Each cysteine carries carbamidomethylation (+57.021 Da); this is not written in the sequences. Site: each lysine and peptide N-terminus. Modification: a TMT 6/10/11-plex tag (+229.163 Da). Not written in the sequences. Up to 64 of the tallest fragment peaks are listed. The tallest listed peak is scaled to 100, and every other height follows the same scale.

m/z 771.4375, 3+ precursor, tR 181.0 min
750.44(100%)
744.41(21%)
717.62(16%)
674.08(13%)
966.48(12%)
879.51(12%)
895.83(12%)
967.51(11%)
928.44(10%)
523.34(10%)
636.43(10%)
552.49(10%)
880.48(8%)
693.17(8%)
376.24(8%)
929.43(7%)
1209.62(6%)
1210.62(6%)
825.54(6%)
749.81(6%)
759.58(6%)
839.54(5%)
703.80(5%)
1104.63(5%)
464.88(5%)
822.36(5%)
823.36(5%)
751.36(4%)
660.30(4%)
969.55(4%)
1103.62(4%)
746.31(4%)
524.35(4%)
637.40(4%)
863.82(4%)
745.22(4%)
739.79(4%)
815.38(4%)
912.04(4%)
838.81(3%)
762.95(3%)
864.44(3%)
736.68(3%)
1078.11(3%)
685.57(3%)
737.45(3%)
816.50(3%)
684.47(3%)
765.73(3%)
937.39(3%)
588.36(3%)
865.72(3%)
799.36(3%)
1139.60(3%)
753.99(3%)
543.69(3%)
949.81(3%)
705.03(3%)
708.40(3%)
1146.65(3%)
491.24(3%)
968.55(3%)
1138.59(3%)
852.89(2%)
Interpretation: NM(+15.99)PVQLPLAHSGWLFK [99%]
Chemical formula: C103[13C]8H172N24[15N]2O25S | Monoisotopic mass: 2311.2917 Da | Mass error: -0.4 ppm | Explained intensity: 37% | Cleavages seen: 11 of 15 | Neutral mass: 2311.291 Da | Residues the ladder does not order: N1-M2, V4-Q5, P7-L8, G12-W13
Labelled peaks: 717.62 b11 2+ | 674.08 b10 2+ | 966.48 y6 | 879.51 y5 | 895.83 b14 2+ | 928.44 b6 | 523.34 y2 | 636.43 y3 | 552.49 y7 2+ | 880.48 y5 isotope | 693.17 y10 2+ | 376.24 y1 | 929.43 b6 isotope | 1209.62 b9 | 1103.62 y7 | 524.35 y2 isotope | 637.40 y3 isotope | 815.38 b5 | 588.36 b3 | 491.24 b2 | 1138.59 b8

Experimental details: Sample source (organism): Homo sapiens. Recorded for this sample: run type: fraction series; strain: Jurkat; material: cells; health: T-cell acute lymphoblastic leukemia cell line; time: 4 hours; tmt channels: vehicle (DMSO) x3, ALV1 1 µM, ALV2 1 µM; fraction: 6. Protease for the digest: trypsin. Mass spectrometer: Orbitrap Fusion Lumos. Fragmentation method: CID. Fragment tolerance: 0.5 m/z.